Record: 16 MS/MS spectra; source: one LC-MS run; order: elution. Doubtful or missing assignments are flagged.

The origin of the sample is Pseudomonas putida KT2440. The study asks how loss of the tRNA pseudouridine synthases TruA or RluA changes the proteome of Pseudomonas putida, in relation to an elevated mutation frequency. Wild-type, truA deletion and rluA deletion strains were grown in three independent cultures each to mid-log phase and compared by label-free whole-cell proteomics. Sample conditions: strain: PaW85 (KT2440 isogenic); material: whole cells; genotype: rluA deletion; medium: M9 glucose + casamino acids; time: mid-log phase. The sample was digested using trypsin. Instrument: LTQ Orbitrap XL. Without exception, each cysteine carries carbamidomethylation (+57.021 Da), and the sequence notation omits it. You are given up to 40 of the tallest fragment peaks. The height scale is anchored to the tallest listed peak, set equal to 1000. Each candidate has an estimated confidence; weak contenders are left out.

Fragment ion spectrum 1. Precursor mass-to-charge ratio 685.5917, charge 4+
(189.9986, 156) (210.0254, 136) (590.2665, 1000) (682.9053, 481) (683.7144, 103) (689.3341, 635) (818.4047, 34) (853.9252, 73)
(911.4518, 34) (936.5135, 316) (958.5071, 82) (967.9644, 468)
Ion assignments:
- 590.2665: y5
- 689.3341: y6
- 967.9644: b18^2
- 853.9252: b15^2
- 818.4047: b14^2
Best hit: IKTTYTQQNRTDGQAGGNIVGGWDR as its M+3 isotope, low, 60%; else anything else, low, 40%
Neutral mass: 2738.338 Da (M+3 peak)

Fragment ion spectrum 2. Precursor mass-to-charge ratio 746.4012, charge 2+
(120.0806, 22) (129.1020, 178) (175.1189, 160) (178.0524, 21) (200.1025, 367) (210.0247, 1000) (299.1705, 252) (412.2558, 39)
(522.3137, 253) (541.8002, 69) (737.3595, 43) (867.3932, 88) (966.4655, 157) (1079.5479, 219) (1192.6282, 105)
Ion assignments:
- 200.1025: b2
- 522.3137: y4
- 299.1705: b3
- 1079.5479: y9
- 175.1189: y1
- 966.4655: y8
- 1192.6282: y10
- 867.3932: y7
- 412.2558: b4
Best hit: AQVILVDDDPHLR as its M+1 isotope, high, 95%; else AQVLLVDDDPHLR as its M+1 isotope, very low, 5%
Molecular formula: C65H107N19O21; Theoretical neutral mass: 1489.7889 Da; Intensity explained: 55%; Neutral mass: 1490.788 Da (M+1 peak)

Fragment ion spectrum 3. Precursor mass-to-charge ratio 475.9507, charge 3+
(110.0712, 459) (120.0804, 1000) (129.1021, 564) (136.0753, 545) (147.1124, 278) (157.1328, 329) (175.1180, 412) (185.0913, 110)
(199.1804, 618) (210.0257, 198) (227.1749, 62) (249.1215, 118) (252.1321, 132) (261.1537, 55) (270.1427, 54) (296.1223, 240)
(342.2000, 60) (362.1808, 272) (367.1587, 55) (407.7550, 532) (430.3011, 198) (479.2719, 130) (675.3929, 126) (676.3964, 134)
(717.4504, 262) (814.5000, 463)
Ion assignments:
- 199.1804: a2
- 129.1021: y1-H2O
- 407.7550: y8^2
- 814.5000: y8
- 147.1124: y1
- 717.4504: y7
- 430.3011: y4
- 252.1321: int(PTA-H2O)
- 227.1749: b2
- 342.2000: b3
- 270.1427: int(PTA)
Best hit: IIDPTAPSTVVALK as its M+1 isotope, high, 85%; else LIDPTAPSTVVALK as its M+1 isotope, very low, 5%
Molecular formula: C65H113N15O20; Theoretical neutral mass: 1423.8286 Da; Intensity explained: 44%; Neutral mass: 1424.830 Da (M+1 peak)

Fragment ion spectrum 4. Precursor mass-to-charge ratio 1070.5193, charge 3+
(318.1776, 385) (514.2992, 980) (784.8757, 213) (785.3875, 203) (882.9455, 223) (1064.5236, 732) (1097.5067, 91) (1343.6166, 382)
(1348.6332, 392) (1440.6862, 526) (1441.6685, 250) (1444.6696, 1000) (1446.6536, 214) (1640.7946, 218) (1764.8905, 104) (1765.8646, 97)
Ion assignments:
- 1444.6696: b13
- 514.2992: y5
- 1064.5236: p-H2O^3
- 1348.6332: b24^2
- 318.1776: y3
- 1343.6166: b12
- 1441.6685: y13
- 1640.7946: b15
- 785.3875: y14^2
- 1765.8646: y16
- 1097.5067: b10
Best hit: SRYGNYIGGEFVTPVKGQYFEN[+0.9840]TSPVNGK, very low, 35%; else SRYGNYIGGEFVTPVKGQYFENTSPVNGK as its M+1 isotope, very low, 30%; else SRYGNYIGGEFVTPVKGQ[+0.9840]YFENTSPVNGK, very low, 20%; else anything else, very low, 15%
Neutral mass: 3208.536 Da

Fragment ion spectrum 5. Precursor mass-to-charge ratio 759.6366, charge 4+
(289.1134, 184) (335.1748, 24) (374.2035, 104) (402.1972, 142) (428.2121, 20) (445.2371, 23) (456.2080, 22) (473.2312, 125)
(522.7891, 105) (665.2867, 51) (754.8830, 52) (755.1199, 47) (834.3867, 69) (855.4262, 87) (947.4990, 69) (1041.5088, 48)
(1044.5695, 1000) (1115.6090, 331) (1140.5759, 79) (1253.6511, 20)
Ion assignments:
- 855.4262: b8
- 1140.5759: b10
- 834.3867: y16^2
- 754.8830: p-NH3^4
- 665.2867: y7
- 1041.5088: b9
- 335.1748: y3
- 1253.6511: b11
- 428.2121: b8^2
Best hit: RGLVEQGDWVILTKGDSYHTIGGTN[+0.9840]GMK as its M+2 isotope, high, 90%
Molecular formula: C132H209N37O43S; Theoretical neutral mass: 3032.5026 Da; Intensity explained: 17%; Neutral mass: 3034.517 Da (M+2 peak)

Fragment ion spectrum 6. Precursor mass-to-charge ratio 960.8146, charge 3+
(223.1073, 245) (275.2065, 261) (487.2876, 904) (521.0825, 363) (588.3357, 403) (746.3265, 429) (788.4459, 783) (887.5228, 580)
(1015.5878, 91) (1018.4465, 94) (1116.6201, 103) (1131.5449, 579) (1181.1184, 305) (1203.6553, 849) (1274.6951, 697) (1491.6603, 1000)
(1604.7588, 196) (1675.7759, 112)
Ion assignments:
- 1491.6603: b12
- 487.2876: y4
- 1203.6553: y11
- 788.4459: y7
- 1274.6951: y12
- 887.5228: y8
- 1131.5449: b9
- 746.3265: b12^2
- 588.3357: y5
- 275.2065: y2
- 223.1073: a2
- 1604.7588: b13
- 1675.7759: b14
- 1116.6201: y10
- 1018.4465: b8
- 1015.5878: y9
Best hit: SYYLDRGYINMDIASTQVSITPDKK as its M+2 isotope, very high, 99%
Molecular formula: C127H200N32O42S; Theoretical neutral mass: 2877.4219 Da; Intensity explained: 92%; Neutral mass: 2879.422 Da (M+2 peak)

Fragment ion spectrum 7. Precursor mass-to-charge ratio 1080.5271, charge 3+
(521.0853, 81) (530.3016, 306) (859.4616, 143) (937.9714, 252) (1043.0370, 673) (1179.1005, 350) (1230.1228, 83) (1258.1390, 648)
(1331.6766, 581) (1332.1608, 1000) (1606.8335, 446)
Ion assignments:
- 1043.0370: y19^2
- 1258.1390: y24^2
- 1331.6766: y25^2
- 1179.1005: y22^2
- 530.3016: y5
- 937.9714: y17^2
- 859.4616: y8
Best hit: AGGYEVFGTGSQPLPAADYRQVDLTDGQGLR as its M+1 isotope, low, 60%; else anything else, low, 40%
Neutral mass: 3238.559 Da (M+1 peak)

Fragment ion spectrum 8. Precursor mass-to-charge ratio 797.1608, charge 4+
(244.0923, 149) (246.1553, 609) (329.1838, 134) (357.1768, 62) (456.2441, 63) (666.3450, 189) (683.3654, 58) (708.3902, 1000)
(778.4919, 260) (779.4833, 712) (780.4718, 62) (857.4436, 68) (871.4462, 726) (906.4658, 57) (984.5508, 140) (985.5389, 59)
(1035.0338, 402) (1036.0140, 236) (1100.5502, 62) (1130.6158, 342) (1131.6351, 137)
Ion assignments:
- 708.3902: y6
- 871.4462: y7
- 1035.0338: b20^2
- 1130.6158: b10
- 666.3450: y18^3
- 244.0923: b3
- 984.5508: y8
- 329.1838: a4
- 456.2441: b5
- 357.1768: b4
- 1100.5502: b21^2
- 906.4658: b18^2
Best hit: AGDIVIIRYEGPKGGPGMQEMLYPTSYLK as its M+2 isotope, high, 90%
Molecular formula: C144H227N35O42S2; Theoretical neutral mass: 3182.6144 Da; Intensity explained: 60%; Neutral mass: 3184.614 Da (M+2 peak)

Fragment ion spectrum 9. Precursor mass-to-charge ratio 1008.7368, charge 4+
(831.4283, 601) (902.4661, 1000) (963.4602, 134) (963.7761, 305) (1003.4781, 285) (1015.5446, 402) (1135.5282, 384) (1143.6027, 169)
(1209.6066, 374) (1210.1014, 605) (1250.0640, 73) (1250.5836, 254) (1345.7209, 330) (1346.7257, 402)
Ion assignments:
- 902.4661: y8
- 831.4283: y7
- 1015.5446: y9
- 1135.5282: b23^2
- 1143.6027: y10
- 963.4602: b29^3
- 1250.0640: b25^2
Best hit: VPAEHAASLDDAATAMGGYRDAVTQFGNAQLASEQALQR as its M+1 isotope, low, 55%; else anything else, low, 45%
Neutral mass: 4030.918 Da (M+1 peak)

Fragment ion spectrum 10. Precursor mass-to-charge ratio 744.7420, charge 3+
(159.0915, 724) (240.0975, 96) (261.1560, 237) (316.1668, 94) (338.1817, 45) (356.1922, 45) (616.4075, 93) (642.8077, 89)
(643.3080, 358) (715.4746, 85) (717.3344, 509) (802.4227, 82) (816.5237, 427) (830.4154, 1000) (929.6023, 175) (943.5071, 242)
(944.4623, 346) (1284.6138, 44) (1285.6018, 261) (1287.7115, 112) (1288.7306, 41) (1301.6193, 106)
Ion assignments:
- 830.4154: b7
- 717.3344: b6
- 816.5237: y8
- 643.3080: b12-NH3^2 13C
- 943.5071: b8
- 929.6023: y9
- 1287.7115: y13
- 1301.6193: b12
- 616.4075: y6
- 642.8077: b12-NH3^2
- 715.4746: y7
- 802.4227: a7
- 1284.6138: b12-NH3
Best hit: RCAESLIIGDGEITVTVLGVK as its M+2 isotope, high, 90%
Molecular formula: C96H168N26O32S; Theoretical neutral mass: 2229.2039 Da; Intensity explained: 64%; Neutral mass: 2231.204 Da (M+2 peak)

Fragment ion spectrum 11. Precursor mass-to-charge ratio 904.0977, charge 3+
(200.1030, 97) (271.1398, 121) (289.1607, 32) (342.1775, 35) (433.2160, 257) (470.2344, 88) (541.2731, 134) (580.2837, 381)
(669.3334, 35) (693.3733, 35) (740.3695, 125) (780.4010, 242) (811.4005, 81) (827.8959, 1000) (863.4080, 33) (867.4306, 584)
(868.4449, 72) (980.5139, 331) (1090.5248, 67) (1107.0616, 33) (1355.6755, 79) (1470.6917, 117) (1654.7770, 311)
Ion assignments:
- 827.8959: y18^2
- 867.4306: y9
- 580.2837: y6
- 980.5139: y10
- 1654.7770: y18
- 433.2160: y5
- 780.4010: y8
- 541.2731: b6
- 740.3695: b8
- 271.1398: b3
- 1470.6917: y16
- 200.1030: b2
- 470.2344: b5
- 811.4005: b9
- 1355.6755: y15
- 669.3334: b7
- 693.3733: y7
- 342.1775: int(AQAA)
- 863.4080: y19^2
- 289.1607: y3
Best hit: AQAQAAQAASSAPSN[+0.9840]GGGGFLSSIFGSGGR, high, 95%
Molecular formula: C113H176N36O42; Theoretical neutral mass: 2709.2743 Da; Intensity explained: 96%; Neutral mass: 2709.271 Da

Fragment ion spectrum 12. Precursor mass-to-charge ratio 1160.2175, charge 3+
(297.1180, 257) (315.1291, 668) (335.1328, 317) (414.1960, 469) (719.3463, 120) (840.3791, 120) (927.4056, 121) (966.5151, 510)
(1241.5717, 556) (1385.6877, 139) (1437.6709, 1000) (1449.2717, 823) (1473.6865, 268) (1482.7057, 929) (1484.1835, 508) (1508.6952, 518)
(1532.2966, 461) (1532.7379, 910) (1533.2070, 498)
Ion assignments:
- 1437.6709: y13
- 1241.5717: y11
- 1508.6952: y14
- 335.1328: b3
- 927.4056: y8
- 719.3463: y13^2
- 840.3791: y7
Best hit: NGYSIYDAIGTVTSGGDEAVAPVGWASPDTHDQK, low, 60%; else anything else, low, 40%
Neutral mass: 3477.631 Da

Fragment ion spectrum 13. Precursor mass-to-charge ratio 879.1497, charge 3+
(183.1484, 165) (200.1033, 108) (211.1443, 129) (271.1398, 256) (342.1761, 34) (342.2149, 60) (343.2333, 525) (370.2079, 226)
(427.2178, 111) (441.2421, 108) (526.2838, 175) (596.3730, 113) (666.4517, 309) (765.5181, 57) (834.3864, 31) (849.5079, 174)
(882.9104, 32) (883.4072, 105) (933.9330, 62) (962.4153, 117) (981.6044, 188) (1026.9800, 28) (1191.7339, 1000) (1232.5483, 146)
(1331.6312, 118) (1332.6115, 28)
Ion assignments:
- 1191.7339: y11
- 343.2333: y3
- 666.4517: y6
- 271.1398: b4
- 370.2079: b5
- 981.6044: y9
- 526.2838: int(PLTDV)
- 183.1484: int(LP-CO)
- 1232.5483: b13
- 211.1443: int(LP)
- 1331.6312: b14
- 596.3730: y11^2
- 427.2178: int(PLTD)
- 200.1033: b3
- 441.2421: b6
- 342.2149: a5
- 765.5181: y7
Best hit: GAAAVAYEAQDANVLPLTDVPLIPVK, high, 85%; else GAAAVAYEEQGANVLPLTDVPLIPVK, very low, 5%
Molecular formula: C120H195N29O37; Theoretical neutral mass: 2634.4269 Da; Intensity explained: 86%; Neutral mass: 2634.427 Da

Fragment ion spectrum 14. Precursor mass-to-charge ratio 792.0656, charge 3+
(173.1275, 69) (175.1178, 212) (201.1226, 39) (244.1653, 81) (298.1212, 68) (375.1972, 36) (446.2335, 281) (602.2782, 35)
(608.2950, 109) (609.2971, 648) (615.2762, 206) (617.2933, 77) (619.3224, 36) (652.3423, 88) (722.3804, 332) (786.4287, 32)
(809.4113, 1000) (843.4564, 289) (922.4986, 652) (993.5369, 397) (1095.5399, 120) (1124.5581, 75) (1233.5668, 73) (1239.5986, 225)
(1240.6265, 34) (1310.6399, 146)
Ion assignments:
- 809.4113: y7
- 922.4986: y8
- 609.2971: y5
- 993.5369: y9
- 722.3804: y6
- 446.2335: y4
- 1239.5986: y11
- 175.1178: y1
- 1310.6399: y12
- 1124.5581: y10
- 173.1275: int(SI-CO)
- 201.1226: int(SI)
- 375.1972: y3
- 619.3224: b5
Best hit: QKQYAPM[+15.9949]SIADMALSLYAAER as its M+1 isotope, high, 90%
Molecular formula: C103H165N27O33S2; Theoretical neutral mass: 2372.1505 Da; Intensity explained: 77%; Neutral mass: 2373.175 Da (M+1 peak)

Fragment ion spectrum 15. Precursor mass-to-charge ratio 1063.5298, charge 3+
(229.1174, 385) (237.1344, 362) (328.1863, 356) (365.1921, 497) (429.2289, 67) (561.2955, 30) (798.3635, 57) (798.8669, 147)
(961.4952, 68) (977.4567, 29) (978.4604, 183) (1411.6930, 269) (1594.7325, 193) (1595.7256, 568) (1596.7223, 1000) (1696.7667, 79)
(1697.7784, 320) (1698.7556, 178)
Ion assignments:
- 365.1921: b3
- 237.1344: b2
- 1411.6930: y26^2
- 961.4952: y9
- 561.2955: y5
Best hit: VHQPVNTDGSINLEAWLDHVVSVDSALDR as its M+2 isotope, very low, 30%; else VHQPVNTDGSINLEGWLEHVVSVDSALDR as its M+2 isotope, very low, 25%; else anything else, low, 45%
Neutral mass: 3187.568 Da (M+2 peak)

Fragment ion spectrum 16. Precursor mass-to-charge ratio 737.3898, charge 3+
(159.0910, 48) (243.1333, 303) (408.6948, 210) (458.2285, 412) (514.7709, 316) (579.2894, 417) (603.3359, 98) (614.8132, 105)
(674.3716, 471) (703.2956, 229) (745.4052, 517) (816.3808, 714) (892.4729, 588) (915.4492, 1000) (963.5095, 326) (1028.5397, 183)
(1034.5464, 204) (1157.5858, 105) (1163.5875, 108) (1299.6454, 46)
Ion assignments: nothing assigned
Best hit: no reliable match
Neutral mass: 2209.148 Da